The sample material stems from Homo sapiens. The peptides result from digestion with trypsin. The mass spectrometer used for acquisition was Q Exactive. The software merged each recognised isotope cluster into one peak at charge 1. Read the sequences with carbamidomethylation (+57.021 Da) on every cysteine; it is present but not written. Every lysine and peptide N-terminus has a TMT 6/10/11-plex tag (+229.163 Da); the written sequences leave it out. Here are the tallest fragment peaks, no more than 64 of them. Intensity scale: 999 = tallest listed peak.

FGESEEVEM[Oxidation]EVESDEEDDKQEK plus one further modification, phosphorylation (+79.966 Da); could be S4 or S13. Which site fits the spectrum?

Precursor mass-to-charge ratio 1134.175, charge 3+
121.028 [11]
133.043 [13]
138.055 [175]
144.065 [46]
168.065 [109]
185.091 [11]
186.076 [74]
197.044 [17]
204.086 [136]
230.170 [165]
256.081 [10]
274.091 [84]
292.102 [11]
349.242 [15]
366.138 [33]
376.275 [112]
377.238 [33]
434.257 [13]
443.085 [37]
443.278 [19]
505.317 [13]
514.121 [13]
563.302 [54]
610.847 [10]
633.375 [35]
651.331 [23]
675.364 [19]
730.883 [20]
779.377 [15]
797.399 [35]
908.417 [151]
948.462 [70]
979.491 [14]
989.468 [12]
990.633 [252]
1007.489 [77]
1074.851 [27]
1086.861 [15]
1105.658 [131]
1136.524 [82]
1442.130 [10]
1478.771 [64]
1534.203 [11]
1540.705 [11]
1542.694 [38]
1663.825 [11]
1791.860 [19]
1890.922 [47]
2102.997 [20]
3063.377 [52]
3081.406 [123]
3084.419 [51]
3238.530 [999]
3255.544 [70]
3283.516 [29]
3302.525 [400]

What is seen for b6 at 908.417, b7 at 1007.489 and b8 at 1136.524 fits S13 and does not fit S4. Modified at S13: FGESEEVEM[Oxidation]EVES[Phospho]DEEDDKQEK.

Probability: 99%
What each peak is: 376.28 -> y1, 505.32 -> y2, 633.38 -> y3, 990.63 -> y4, 1105.66 -> y5, 610.85 -> y6²⁺, 675.36 -> y7²⁺, 1478.77 -> y8, 797.40 -> y9²⁺, 377.24 -> b1, 434.26 -> b2, 563.30 -> b3, 779.38 -> b5, 908.42 -> b6, 1007.49 -> b7, 1136.52 -> b8, 730.88 -> y8-H2O²⁺, 1791.86 -> y11-H3PO4, 1890.92 -> y12-H3PO4, 989.47 -> b7-H2O, 349.24 -> a1, 979.49 -> a7, 230.17 -> tag ion